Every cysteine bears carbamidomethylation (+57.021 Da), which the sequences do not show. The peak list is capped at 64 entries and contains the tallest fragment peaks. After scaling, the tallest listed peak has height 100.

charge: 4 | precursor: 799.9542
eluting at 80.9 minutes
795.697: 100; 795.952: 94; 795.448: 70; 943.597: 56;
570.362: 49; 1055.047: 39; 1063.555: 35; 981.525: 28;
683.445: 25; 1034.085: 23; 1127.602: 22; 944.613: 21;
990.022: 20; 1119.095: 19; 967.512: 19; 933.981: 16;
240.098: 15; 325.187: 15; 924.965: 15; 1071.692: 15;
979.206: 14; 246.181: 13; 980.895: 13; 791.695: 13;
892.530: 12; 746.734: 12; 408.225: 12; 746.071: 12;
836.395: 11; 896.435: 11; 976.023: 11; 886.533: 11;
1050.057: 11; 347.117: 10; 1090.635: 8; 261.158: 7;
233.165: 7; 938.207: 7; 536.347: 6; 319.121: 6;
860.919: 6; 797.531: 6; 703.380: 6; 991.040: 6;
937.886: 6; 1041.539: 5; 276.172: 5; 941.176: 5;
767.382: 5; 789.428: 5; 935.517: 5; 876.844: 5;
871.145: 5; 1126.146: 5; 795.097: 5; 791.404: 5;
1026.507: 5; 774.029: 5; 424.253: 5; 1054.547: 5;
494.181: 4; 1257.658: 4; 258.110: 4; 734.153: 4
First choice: QQEGESRLNLVQRNVNIFKFIIPNIVK
Assignment confidence: fairly confident
Chemical formula: C144H238N42O40 | Calculated mass: 3195.7881 Da | Precursor error: -0.1 ppm | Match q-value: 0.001 | Stretches of unproven order: G4-I17, F20-I21, P23-I25, V26-K27
Assignments: precursor-NH3^4 795.697, precursor-NH3^4 13C 795.952, precursor-H2O^4 795.448, y8 943.597, y5 570.362, b18-NH3^2 1055.047, b18^2 1063.555, y6 683.445, b19^2 1127.602, b17^2 990.022, b19-NH3^2 1119.095, b2-NH3 240.098, internal IPN 325.187, b16-NH3^2 924.965, y9 1071.692, y2 246.181, y25^3 980.895, internal IF 261.158, internal IF-CO 233.165, y9^2 536.347, y24^3 937.886, internal FK 276.172, internal PNIV 424.253, b18-H2O^2 1054.547, internal QE 258.110

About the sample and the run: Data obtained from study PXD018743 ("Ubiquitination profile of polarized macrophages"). The sample was taken from Mus musculus. Conditions of this sample: material: macrophages; treatment: lipopolysaccharide; extract: K-ε-GG ubiquitin remnant peptide enrichment. Cleavage enzyme: trypsin. Setup: Q Exactive, HCD.